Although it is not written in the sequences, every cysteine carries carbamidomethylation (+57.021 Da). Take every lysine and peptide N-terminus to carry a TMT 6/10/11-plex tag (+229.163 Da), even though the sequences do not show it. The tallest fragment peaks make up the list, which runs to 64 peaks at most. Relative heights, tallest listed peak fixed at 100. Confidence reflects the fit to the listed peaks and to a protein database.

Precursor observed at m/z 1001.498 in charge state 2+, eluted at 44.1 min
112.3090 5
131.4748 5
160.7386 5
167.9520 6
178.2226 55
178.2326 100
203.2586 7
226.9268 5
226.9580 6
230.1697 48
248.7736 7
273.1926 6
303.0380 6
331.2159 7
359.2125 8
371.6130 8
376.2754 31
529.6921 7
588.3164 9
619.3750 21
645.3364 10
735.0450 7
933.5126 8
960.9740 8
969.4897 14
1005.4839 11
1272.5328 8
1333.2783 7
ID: ETQGM[+15.9949]NYWQGWK [0.99]
PTMs: oxidation on M5
Chemical formula: C85[13C]8H134N20[15N]2O25S
Calculated monoisotopic mass: 2000.9820 Da
Intensity explained: 36%
Backbone bonds with an ion: 6 of 11
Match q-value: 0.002
Taxon: Rattus norvegicus
Measured neutral mass: 2000.981 Da
Residues whose order the peaks leave open: T2-Q3, M5-Y7, W8-Q9, G10-W11
Labelled peaks: whole tag at 230.1697; a1 at 331.2159; b1 at 359.2125; y1 at 376.2754; b3 at 588.3164; y3 at 619.3750; b4 at 645.3364; y5 at 933.5126; b7-CH4SO at 1005.4839

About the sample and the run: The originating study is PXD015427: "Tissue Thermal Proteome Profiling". This sample is of Rattus norvegicus origin. The proteins underwent trypsin digestion. Instrument and fragmentation method: Q Exactive, HCD.